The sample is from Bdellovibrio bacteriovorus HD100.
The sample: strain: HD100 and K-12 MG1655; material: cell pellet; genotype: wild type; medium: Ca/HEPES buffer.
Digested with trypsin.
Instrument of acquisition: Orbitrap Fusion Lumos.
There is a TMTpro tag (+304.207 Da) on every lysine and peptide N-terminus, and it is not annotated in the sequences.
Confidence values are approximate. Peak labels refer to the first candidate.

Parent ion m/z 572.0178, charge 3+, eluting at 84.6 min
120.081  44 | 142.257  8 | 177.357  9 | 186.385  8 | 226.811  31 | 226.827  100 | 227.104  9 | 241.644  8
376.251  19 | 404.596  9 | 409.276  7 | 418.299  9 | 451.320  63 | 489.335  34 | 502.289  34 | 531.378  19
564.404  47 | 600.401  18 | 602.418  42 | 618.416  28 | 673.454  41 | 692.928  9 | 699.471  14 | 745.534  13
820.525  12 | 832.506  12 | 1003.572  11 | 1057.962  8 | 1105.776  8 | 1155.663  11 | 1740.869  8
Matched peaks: 451.320: y1 | 564.404: y2 | 418.299: b1 | 531.378: b2 | 618.416: b3 | 832.506: b5 | 1003.572: b7 | 600.401: b3-18 | 699.471: b4-18 | 120.081: Imm-F
Potential peptides:
  LLSVDNGFLK (almost certain, 99%)
Modified residues: only the fixed ones; Elemental formula: C67[13C]14H134N14[15N]4O21; Monoisotopic mass: 1713.0322 Da; Precursor error: -0.4 ppm; Cleavages seen: 7 of 9; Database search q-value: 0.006; Protein's organism: Bdellovibrio bacteriovorus; Order not shown by the fragments: V4-D5, N6-G7